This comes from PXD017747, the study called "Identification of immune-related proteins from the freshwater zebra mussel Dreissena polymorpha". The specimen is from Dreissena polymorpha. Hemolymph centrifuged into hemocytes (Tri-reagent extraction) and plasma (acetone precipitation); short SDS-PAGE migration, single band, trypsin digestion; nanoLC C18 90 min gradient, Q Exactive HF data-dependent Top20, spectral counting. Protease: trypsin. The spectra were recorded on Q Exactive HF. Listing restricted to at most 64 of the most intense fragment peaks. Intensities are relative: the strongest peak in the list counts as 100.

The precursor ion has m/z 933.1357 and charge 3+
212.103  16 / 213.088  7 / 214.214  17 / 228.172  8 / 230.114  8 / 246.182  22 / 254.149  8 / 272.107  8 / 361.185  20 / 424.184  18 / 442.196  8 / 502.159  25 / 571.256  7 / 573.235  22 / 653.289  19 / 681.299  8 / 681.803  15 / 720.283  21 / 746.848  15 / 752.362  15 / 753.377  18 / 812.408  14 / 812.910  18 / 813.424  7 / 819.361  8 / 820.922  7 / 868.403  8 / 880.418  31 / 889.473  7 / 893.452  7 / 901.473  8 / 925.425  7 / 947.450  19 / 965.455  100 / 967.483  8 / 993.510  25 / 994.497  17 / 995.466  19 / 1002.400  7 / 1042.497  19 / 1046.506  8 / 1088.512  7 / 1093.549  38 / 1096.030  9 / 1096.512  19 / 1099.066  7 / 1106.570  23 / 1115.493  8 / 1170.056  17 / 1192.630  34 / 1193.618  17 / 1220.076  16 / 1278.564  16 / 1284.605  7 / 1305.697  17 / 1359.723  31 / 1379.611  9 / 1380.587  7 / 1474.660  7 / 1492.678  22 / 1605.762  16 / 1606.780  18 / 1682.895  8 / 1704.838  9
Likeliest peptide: C(+39.99)KDDVYTHLYTLIVKPDNTYEVK [0.75]
Neutral mass: 2796.385 Da
Explained peaks: y8 = 965.455, y9 = 1093.549, y10 = 1192.630, b4 = 502.159, y2 = 246.182, b12 = 1492.678, internal-PDNTYE = 720.283, y8-H2O = 947.450, y6 = 753.377, y11 = 1305.697, b13 = 1605.762, b10 = 1278.564, b12^2 = 746.848, b14 = 1704.838, b11 = 1379.611, b11-H2O^2 = 681.299, b2 = 272.107, y14 = 1682.895, b9 = 1115.493, y7 = 868.403, y2-H2O = 228.172, b12-H2O = 1474.660, internal-PD = 213.088, y15-H2O^2 = 889.473, b8 = 1002.400, y18^2 = 1099.066